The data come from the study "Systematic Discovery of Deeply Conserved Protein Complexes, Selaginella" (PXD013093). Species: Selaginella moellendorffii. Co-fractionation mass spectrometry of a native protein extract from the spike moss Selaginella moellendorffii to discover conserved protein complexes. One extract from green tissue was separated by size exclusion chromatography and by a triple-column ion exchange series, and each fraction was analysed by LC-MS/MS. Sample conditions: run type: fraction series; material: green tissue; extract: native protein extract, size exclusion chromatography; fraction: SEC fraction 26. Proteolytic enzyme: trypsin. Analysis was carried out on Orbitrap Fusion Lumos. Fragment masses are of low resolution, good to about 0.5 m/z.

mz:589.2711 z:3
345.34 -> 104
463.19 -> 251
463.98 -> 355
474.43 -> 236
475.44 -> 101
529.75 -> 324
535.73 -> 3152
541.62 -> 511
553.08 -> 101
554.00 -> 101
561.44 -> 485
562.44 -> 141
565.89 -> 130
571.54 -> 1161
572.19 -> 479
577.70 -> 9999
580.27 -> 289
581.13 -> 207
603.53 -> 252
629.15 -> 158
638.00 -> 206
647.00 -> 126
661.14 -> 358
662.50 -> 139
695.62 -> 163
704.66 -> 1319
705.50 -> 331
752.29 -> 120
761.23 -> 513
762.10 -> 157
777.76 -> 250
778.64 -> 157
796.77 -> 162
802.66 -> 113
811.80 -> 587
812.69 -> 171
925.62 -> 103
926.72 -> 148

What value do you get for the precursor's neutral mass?
With 1.00728 as the proton mass, (m/z − 1.00728) × 3 = 1764.791 Da.

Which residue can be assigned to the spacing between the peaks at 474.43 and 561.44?
Delta = 87.01; match: serine (S) (residue mass 87.03).

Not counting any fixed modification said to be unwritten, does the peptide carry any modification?
The answer is no.

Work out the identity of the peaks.
474.43  y4
561.44  y5
661.14  y12^2
704.66  y13^2
761.23  y14^2
811.80  y15^2
541.62  y15^3
603.53  b12^2
638.00  b13-H2O^2
535.73  y15-H2O^3 or y15-NH3^3
475.44  y4 isotope
562.44  y5 isotope

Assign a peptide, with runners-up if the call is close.
- GSTLSFHGSDDTSEAVR [0.99]

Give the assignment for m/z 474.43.
m/z 474.43 is labelled y4, which refers to the last 4 residues (EAVR), charge 1+.